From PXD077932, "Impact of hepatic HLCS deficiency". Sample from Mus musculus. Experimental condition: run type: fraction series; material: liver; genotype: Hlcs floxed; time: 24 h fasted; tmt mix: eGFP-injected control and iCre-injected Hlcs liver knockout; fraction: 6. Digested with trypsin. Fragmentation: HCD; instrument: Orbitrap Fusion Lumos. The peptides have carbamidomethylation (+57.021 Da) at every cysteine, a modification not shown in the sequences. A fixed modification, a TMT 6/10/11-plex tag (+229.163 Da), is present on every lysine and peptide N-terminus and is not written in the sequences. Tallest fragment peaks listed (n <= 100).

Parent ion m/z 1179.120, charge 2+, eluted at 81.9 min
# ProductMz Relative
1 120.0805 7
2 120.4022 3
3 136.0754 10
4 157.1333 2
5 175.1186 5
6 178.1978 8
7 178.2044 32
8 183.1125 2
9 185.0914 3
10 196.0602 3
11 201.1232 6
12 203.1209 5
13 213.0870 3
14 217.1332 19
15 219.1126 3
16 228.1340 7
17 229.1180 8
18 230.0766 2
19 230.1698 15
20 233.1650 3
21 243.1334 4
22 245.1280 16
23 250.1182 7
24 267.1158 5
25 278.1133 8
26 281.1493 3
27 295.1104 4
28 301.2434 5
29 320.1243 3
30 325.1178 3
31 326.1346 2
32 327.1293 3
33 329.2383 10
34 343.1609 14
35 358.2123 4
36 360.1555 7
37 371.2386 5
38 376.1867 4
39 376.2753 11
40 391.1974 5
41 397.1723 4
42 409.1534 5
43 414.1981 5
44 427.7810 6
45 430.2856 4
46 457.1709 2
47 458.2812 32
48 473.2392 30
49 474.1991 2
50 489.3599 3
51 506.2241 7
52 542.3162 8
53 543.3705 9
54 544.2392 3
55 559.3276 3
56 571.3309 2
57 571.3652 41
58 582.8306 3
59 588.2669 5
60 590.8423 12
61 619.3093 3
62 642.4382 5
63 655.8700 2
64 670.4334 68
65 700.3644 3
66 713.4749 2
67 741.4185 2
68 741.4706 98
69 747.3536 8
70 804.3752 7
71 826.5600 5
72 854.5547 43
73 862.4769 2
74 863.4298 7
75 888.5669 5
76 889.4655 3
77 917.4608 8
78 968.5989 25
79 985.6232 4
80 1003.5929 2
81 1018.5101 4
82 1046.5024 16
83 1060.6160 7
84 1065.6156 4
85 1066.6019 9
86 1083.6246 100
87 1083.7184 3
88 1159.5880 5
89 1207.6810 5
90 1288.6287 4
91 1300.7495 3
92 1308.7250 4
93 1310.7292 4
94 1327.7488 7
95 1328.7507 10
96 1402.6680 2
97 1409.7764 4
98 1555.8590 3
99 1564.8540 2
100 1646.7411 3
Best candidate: VEIVAINDPFIDLNYMVY
Assignment confidence: 0.99
Mods: only the fixed ones | Molecular formula: C108[13C]4H170N21[15N]O31S | Theoretical neutral mass: 2356.2228 Da | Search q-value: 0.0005 | Residues the ladder does not order: P9-F10, I11-D12, L13-M16, V17-Y18
Ion assignments:
120.08,imm. F
136.08,imm. Y
185.09,internal-DP-CO
201.12,internal-ID-CO
213.09,internal-DP
217.13,internal-PF-CO
228.13,internal-IN
229.12,internal-ID
230.08,internal-ND
230.17,whole tag
243.13,internal-EI
245.13,internal-PF
250.12,internal-NY-CO
267.12,internal-YM-CO
278.11,internal-NY
281.15,y2
295.11,internal-YM
301.24,a1
327.13,internal-NDP
329.24,b1
343.16,internal-IND
358.21,internal-PFI
360.16,internal-DPF
376.19,internal-FID
391.20,internal-LNY
409.15,internal-NYM
414.20,internal-AIND
430.29,a2
458.28,b2
473.24,internal-DPFI
474.20,internal-NDPF
506.22,internal-DLNY
543.37,a3
571.37,b3
642.44,a4
670.43,b4
700.36,internal-PFIDLN
713.47,a5
741.47,b5
826.56,a6
854.55,b6
968.60,b7
1065.62,b8-H2O
1066.60,b8-NH3
1083.62,b8
1310.73,b10-NH3
1327.75,b10
1328.75,b10 isotope
1555.86,b12